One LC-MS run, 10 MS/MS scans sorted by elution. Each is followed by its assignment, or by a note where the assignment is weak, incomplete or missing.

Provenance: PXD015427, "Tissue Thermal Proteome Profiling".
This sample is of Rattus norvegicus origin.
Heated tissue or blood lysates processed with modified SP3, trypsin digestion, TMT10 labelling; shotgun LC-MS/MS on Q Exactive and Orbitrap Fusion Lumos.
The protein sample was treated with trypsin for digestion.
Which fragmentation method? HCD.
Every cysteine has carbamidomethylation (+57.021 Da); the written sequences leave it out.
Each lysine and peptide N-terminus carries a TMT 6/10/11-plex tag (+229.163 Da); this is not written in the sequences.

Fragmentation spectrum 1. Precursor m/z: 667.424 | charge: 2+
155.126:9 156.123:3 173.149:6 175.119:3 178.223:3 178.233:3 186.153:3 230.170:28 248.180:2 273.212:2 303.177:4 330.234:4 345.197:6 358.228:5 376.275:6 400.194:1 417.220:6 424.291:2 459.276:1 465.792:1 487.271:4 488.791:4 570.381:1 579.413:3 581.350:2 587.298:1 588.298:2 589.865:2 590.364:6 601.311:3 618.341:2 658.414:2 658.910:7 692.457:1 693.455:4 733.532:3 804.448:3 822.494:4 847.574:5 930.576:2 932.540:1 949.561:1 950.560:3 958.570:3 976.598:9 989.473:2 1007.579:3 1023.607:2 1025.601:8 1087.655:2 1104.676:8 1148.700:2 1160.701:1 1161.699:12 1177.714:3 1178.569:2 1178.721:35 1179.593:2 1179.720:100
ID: no peptide assigned
Measured neutral mass: 1332.833 Da

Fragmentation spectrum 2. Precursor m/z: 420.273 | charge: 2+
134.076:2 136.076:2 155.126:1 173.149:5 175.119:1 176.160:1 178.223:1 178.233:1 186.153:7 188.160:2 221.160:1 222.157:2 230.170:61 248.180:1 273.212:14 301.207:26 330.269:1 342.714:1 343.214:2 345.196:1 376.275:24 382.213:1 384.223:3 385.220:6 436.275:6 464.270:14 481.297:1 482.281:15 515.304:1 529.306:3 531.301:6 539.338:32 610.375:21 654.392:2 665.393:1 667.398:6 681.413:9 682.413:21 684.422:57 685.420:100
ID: unassigned
Measured neutral mass: 838.531 Da

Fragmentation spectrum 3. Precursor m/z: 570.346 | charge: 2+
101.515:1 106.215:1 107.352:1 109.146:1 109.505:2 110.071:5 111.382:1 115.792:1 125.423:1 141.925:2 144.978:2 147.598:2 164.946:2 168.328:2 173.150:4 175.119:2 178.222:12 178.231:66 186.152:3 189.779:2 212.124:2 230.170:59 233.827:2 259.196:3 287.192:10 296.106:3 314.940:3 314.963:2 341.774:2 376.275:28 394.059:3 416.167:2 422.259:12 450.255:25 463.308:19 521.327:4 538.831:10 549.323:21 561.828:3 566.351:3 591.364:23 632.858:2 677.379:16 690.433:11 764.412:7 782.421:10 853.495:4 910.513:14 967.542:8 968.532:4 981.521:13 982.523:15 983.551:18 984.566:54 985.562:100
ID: GFSVGSK
How sure: 0.25
Alternatives: something unlisted, probability 0.75
Measured neutral mass: 1138.677 Da
Assigned peaks:
- intact tag, 230.170
- a1, 259.196
- b1, 287.192
- y1, 376.275
- y2, 463.308
- precursor-NH3++, 561.828
- b5, 677.379
- b6, 764.412
- y6, 853.495

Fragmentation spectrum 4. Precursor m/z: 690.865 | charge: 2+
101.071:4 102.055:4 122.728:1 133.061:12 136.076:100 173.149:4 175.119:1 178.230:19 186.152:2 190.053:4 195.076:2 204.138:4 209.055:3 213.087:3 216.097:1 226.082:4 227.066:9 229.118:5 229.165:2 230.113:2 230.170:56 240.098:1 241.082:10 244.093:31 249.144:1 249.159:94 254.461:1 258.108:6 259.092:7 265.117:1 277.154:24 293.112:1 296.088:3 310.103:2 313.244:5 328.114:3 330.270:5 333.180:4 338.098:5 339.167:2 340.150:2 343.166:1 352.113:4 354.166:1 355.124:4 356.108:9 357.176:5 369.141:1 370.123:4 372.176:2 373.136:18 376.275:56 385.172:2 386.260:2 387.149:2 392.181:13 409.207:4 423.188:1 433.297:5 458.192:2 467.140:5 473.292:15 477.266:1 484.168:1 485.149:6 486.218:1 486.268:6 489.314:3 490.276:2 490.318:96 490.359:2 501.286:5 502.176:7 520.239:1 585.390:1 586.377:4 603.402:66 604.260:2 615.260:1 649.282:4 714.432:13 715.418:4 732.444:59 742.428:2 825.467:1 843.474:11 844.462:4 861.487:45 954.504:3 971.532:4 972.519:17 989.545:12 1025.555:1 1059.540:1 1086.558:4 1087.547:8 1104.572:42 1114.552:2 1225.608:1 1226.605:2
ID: unknown
Measured neutral mass: 1379.715 Da

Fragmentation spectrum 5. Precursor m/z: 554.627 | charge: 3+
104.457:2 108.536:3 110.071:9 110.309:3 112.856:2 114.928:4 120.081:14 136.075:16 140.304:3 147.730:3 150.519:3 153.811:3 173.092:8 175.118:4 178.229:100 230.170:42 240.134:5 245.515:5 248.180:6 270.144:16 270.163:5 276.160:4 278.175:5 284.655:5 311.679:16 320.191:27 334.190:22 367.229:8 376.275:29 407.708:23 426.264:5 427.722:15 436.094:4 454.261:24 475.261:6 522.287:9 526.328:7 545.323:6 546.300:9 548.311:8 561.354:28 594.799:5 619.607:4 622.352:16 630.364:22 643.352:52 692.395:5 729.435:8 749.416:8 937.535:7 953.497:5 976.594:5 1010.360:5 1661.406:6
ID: HSPAYSFPAATQR
How sure: 0.85
Alternatives: something unlisted, probability 0.15
Monoisotopic mass: 1660.8524 Da
Share of listed intensity explained: 37%
Measured neutral mass: 1660.859 Da
Assigned peaks:
- Imm-H, 110.071
- Imm-F, 120.081
- Imm-Y, 136.075
- y1, 175.118
- intact tag, 230.170
- internal PAA, 240.134
- b3++, 276.160
- b4++, 311.679
- b1, 367.229
- a2, 426.264
- b6-H2O++, 427.722
- b2, 454.261
- y4, 475.261
- y5, 546.300
- b4, 622.352
- y6, 643.352

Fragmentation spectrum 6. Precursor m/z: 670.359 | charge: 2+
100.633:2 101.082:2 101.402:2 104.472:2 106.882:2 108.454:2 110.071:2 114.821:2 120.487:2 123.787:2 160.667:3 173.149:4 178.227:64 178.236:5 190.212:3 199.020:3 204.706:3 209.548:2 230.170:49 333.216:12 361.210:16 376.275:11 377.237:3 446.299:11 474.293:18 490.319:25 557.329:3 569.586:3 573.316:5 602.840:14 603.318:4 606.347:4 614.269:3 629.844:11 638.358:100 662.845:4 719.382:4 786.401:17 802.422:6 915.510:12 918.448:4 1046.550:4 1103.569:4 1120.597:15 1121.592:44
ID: MLM(ox)NDNK
How sure: 0.75
Alternatives: something unlisted, probability 0.25
Measured neutral mass: 1338.703 Da
Assigned peaks:
- intact tag, 230.170
- a1, 333.216
- b1, 361.210
- y1, 376.275
- a2, 446.299
- b2, 474.293
- y2, 490.319
- b3-CH4SO, 557.329
- b3-H2O, 603.318
- precursor-CH4SO++, 638.358
- y4, 719.382
- b5-CH4SO, 786.401
- y5-CH4SO, 802.422
- y6-CH4SO, 915.510

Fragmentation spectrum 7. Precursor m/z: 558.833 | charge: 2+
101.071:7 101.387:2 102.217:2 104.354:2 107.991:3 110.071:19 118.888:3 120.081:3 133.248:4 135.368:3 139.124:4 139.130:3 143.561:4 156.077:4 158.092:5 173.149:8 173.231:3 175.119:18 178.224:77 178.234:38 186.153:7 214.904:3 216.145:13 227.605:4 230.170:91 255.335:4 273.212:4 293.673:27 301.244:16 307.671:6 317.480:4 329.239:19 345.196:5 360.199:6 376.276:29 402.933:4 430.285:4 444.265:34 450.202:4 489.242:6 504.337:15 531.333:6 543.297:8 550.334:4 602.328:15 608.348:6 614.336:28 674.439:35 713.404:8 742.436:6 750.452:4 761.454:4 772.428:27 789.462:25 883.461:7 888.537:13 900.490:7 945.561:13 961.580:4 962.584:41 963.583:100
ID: no reliable match
Measured neutral mass: 1115.651 Da

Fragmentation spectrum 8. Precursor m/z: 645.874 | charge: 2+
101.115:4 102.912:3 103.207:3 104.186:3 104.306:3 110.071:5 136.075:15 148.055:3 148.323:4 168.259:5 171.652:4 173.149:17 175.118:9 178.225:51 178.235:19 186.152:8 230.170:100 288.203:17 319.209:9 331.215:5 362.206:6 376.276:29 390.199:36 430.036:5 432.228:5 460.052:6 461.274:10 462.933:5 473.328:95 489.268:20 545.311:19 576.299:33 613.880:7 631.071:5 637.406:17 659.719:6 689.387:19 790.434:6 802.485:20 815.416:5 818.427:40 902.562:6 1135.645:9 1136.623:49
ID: CVSLEPK
How sure: 0.80
Alternatives: something unlisted, probability 0.20
Measured neutral mass: 1289.733 Da
Assigned peaks:
- intact tag, 230.170
- a1, 362.206
- y1, 376.276
- b1, 390.199
- a2, 461.274
- y2, 473.328
- b2, 489.268
- b3, 576.299
- b4, 689.387
- a5, 790.434
- y5, 802.485
- b5, 818.427

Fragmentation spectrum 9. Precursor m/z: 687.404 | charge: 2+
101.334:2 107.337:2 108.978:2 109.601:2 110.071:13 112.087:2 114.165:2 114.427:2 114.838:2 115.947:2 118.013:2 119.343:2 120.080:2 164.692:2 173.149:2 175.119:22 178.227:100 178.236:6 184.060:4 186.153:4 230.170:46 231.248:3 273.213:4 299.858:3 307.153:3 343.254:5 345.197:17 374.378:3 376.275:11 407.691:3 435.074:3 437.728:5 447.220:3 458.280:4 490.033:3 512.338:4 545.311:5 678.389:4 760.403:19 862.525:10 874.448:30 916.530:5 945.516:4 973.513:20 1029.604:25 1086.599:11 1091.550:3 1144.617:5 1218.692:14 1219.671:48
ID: DLSSQNVLIR
How sure: 0.95
Monoisotopic mass: 1372.7877 Da
Share of listed intensity explained: 42%
Measured neutral mass: 1372.793 Da
Assigned peaks:
- Imm-R-NH3, 112.087
- y1, 175.119
- intact tag, 230.170
- b1, 345.197
- b2, 458.280
- b3, 545.311
- precursor-H2O++, 678.389
- b5, 760.403
- b6, 874.448
- a7, 945.516
- b7, 973.513
- y9, 1029.604
- b8, 1086.599

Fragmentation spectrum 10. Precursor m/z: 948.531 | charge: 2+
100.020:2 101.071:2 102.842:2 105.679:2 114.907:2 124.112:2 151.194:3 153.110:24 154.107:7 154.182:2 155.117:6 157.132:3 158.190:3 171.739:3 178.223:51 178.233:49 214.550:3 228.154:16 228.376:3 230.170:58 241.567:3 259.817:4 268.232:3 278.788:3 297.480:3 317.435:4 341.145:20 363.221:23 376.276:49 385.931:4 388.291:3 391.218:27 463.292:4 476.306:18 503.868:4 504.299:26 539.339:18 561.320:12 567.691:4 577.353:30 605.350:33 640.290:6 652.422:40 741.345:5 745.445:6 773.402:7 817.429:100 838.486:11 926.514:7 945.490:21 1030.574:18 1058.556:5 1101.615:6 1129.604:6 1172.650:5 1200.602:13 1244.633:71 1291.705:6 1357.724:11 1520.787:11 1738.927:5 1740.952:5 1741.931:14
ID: unidentified
Measured neutral mass: 1895.047 Da